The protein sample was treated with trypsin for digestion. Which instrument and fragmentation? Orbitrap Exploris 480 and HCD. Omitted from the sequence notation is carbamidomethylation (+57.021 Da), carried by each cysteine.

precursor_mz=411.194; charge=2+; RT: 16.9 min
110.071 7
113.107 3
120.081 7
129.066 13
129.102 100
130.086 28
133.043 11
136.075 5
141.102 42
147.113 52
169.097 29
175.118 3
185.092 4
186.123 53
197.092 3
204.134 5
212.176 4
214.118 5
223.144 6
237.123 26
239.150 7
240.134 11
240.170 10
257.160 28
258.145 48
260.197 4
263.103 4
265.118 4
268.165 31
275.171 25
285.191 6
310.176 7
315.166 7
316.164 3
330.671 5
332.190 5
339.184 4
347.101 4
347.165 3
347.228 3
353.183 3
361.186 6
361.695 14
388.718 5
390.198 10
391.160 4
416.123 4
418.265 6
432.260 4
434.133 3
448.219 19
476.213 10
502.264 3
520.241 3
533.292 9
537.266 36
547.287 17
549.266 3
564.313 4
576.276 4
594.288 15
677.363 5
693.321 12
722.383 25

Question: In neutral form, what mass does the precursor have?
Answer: Take the m/z, subtract 1.00728, multiply what remains by 2, and you get 820.373 Da.

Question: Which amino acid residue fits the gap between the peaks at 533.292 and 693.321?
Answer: A gap of 160.029 fits cysteine (C) with carbamidomethylation, residue mass 160.031.

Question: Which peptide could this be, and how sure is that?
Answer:
1. GACDASIK	near certain, 99%

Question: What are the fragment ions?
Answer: 147.113 = y1, 260.197 = y2, 347.228 = y3, 418.265 = y4, 533.292 = y5, 693.321 = y6, 347.165 = y6^2, 129.066 = b2, 129.102 = y1-H2O, 130.086 = y1-NH3, 258.145 = y5-H2O^2, 347.101 = int. ACD, 434.133 = int. CDAS, 133.043 = C(cam) immonium

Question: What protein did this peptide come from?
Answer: Guanine nucleotide-binding protein G(I)/G(S)/G(T) subunit beta-2 (GNB2, P11017), residues 202 to 209.

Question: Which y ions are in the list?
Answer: y1, y2, y3, y4, y5 and y6.